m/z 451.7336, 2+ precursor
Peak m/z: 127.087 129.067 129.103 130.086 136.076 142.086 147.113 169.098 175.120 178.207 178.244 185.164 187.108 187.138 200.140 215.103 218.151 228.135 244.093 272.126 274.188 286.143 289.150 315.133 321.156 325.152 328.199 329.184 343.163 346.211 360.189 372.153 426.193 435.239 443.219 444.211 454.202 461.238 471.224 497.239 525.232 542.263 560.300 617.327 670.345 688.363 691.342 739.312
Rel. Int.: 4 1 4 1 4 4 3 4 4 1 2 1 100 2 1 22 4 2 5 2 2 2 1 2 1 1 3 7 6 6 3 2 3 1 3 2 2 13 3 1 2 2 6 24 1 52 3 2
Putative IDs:
- DVAGVDQAK (very high)
Chemical formula: C37H63N11O15 | Calculated mass: 901.4505 Da | From protein: Uncharacterized protein (I4F81_001363, A0ACC3BMM8) | Precursor neutral mass: 901.453 Da | Order not shown by the fragments: D1-V2
Annotated peaks:
187.108 a2+
688.363 y7+
617.327 y6+
215.103 b2+
461.238 y4+
329.184 y3-NH3+
346.211 y3+
343.163 b4+
560.300 y5+
244.093 internal DQ
218.151 y2+
129.103 y1-H2O+
328.199 y3-H2O+
443.219 precursor-NH3++
147.113 y1+
272.126 internal GVD
286.143 b3+
444.211 y4-NH3+
315.133 internal DQA
228.135 internal VAG
130.086 y1-NH3+
129.067 internal AG
200.140 y2-H2O+
325.152 b4-H2O+

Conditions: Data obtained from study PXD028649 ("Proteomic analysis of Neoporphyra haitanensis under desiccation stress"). The sample under study is from Pyropia haitanensis. Experimental condition: material: thalli; treatment: hydrated (control). The proteins underwent trypsin digestion. Note that the data were acquired on Orbitrap Fusion Lumos with HCD fragmentation.